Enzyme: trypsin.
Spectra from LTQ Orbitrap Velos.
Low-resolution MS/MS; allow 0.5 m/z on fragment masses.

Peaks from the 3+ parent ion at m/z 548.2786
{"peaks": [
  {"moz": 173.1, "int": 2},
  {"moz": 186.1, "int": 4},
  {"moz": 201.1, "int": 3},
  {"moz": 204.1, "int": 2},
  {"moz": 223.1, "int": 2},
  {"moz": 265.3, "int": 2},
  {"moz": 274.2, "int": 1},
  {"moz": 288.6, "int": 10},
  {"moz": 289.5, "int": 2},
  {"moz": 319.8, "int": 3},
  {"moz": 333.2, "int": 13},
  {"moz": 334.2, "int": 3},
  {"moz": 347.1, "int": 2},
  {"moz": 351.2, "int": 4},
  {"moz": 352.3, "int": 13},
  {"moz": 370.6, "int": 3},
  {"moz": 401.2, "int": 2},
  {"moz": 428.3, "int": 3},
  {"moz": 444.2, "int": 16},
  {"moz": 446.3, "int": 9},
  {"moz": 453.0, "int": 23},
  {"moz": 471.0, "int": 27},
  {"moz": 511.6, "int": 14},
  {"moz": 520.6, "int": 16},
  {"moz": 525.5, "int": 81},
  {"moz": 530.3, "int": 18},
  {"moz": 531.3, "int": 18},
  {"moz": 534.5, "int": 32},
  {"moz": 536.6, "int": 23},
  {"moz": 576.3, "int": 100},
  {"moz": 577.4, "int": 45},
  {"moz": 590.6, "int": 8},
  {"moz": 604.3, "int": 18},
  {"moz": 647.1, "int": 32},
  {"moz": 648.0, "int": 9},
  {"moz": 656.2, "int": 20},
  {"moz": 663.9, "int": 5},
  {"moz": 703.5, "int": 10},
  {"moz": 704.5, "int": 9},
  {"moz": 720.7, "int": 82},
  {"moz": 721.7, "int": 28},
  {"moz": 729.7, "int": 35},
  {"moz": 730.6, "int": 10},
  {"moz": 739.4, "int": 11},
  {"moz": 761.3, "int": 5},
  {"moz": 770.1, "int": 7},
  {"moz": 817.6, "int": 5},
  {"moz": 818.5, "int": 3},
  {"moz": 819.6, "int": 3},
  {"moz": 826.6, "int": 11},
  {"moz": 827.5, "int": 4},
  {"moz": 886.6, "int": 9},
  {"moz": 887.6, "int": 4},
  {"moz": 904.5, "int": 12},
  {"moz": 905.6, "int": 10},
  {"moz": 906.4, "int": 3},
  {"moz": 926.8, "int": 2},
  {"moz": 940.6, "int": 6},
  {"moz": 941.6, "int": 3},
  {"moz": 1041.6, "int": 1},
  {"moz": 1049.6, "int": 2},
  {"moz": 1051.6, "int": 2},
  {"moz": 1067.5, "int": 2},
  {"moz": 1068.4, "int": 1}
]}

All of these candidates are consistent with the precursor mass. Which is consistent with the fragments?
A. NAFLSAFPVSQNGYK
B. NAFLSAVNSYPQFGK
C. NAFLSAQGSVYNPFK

Option: B; peptide: NAFLSAVNSYPQFGK. Matched b and y ions per candidate: 7 for A, 20 for B and 7 for C.

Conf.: 99%
Assigned peaks: 576.3 [y5], 720.7 [b13^2], 525.5 [b10-18^2], 577.4 [y5 isotope], 729.7 [y13^2], 534.5 [b10^2], 647.1 [b12^2], 471.0 [y8^2], 453.0 [b9^2], 656.2 [y12^2], 604.3 [b6], 444.2 [b9-18^2 or b9-17^2], 520.6 [y9^2], 333.2 [b3], 352.3 [b7^2], 904.5 [b9], 826.6 [y7], 739.4 [y6], 288.6 [y5^2], 703.5 [b7], 446.3 [b4], 940.6 [y8], 351.2 [y3], 186.1 [b2], 827.5 [y7 isotope], 941.6 [y8 isotope], 428.3 [b4-18], 1049.6 [b10-18], 1067.5 [b10], 1068.4 [b10 isotope]